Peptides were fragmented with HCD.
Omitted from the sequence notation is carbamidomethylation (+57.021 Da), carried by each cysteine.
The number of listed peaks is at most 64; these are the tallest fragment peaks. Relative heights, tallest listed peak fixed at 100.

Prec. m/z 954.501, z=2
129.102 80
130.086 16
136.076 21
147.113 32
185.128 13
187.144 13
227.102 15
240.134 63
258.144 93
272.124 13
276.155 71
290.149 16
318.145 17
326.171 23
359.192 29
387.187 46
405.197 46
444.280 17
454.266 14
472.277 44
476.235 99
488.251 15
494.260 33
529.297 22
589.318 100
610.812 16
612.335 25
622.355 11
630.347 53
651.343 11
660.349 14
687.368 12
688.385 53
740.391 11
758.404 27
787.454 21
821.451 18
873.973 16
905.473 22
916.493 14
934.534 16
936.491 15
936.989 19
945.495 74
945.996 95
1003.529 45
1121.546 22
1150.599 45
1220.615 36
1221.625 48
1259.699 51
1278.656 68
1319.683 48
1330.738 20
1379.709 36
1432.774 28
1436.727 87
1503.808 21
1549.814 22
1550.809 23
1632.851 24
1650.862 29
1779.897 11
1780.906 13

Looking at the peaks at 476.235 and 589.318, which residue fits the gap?
It works out to 113.083, which fits leucine or isoleucine (L/I) (residue mass 113.084).

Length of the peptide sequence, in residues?
The peptide is 18 residues long.

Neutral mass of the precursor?
That works out to 1906.987 Da: (m/z − 1.00728) × 2.

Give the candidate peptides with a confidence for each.
KETLGTGAFSEVVLAEEK
Assignment confidence: high

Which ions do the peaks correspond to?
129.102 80 y1-H2O
130.086 16 y1-NH3
136.076 21 none
147.113 32 y1
185.128 13 internal-LA
187.144 13 none
227.102 15 none
240.134 63 b2-H2O
258.144 93 b2
272.124 13 none
276.155 71 y2
290.149 16 none
318.145 17 none
326.171 23 none
359.192 29 b3
387.187 46 y3-H2O
405.197 46 y3
444.280 17 a4
454.266 14 b4-H2O
472.277 44 b4
476.235 99 y4
488.251 15 none
494.260 33 none
529.297 22 b5
589.318 100 y5
610.812 16 b12 2+
612.335 25 b6-H2O
622.355 11 none
630.347 53 b6
651.343 11 b13-H2O 2+
660.349 14 b13 2+
687.368 12 b7
688.385 53 y6
740.391 11 b8-H2O
758.404 27 b8
787.454 21 y7
821.451 18 none
873.973 16 none
905.473 22 b9
916.493 14 y8
934.534 16 none
936.491 15 none
936.989 19 none
945.495 74 precursor-H2O 2+
945.996 95 precursor-NH3 2+
1003.529 45 y9
1121.546 22 b11
1150.599 45 y10
1220.615 36 b12
1221.625 48 y11
1259.699 51 none
1278.656 68 y12
1319.683 48 b13
1330.738 20 none
1379.709 36 y13
1432.774 28 b14
1436.727 87 y14
1503.808 21 b15
1549.814 22 y15
1550.809 23 y15 iso1
1632.851 24 b16
1650.862 29 y16
1779.897 11 y17
1780.906 13 y17 iso1

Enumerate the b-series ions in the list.
b2, b3, b4, b5, b6, b7, b8, b9, b11, b12, b13, b14, b15 and b16.

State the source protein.
Calcium/calmodulin-dependent protein kinase type 1D (CAMK1D, Q8IU85), residues 26 to 43.